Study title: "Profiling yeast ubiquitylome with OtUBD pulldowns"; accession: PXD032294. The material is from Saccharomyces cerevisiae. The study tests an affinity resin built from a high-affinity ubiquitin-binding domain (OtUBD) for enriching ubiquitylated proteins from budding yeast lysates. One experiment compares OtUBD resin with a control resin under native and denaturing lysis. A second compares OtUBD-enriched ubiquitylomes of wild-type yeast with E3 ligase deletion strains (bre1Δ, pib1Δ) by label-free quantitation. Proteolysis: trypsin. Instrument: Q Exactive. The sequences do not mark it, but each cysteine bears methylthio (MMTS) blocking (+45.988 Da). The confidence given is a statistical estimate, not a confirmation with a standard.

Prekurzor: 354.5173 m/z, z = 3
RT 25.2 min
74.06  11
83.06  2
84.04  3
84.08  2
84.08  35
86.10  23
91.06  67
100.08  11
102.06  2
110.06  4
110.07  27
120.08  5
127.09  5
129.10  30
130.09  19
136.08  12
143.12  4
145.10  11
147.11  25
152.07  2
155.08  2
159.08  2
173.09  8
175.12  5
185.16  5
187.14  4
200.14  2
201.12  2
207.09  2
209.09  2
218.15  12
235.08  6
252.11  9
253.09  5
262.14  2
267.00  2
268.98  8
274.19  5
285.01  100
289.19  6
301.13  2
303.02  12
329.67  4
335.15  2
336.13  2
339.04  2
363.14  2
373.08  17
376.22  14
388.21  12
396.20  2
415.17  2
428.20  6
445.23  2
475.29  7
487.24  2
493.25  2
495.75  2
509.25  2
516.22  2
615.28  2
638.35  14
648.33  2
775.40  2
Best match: ATNHYVSAAK
Match confidence: 99%
Modifications: none; Theoretical neutral mass: 1060.5302 Da; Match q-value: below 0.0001; Protein: Superkiller protein 3 (SKI3, P17883); Taxon: Saccharomyces cerevisiae; Observed mass: 1060.530 Da; Residues whose order the peaks leave open: none
Peak annotations:
| m/z | ion |
|---|---|
| 84.08 | immonium K-NH3 |
| 129.10 | y1-H2O |
| 110.07 | immonium H |
| 147.11 | y1 |
| 130.09 | y1-NH3 |
| 376.22 | y4 |
| 638.35 | y6 |
| 388.21 | y7++ |
| 136.08 | immonium Y |
| 218.15 | y2 |
| 74.06 | y1++ |
| 145.10 | y3++ |
| 173.09 | b2 |
| 475.29 | y5 |
| 289.19 | y3 |
| 487.24 | y9-NH3++ |
| 200.14 | y2-H2O |
| 495.75 | y9++ |
| 415.17 | internal-NHY |
| 445.23 | y8++ |
| 775.40 | y7 |
| 201.12 | y2-NH3 |
| 155.08 | b2-H2O |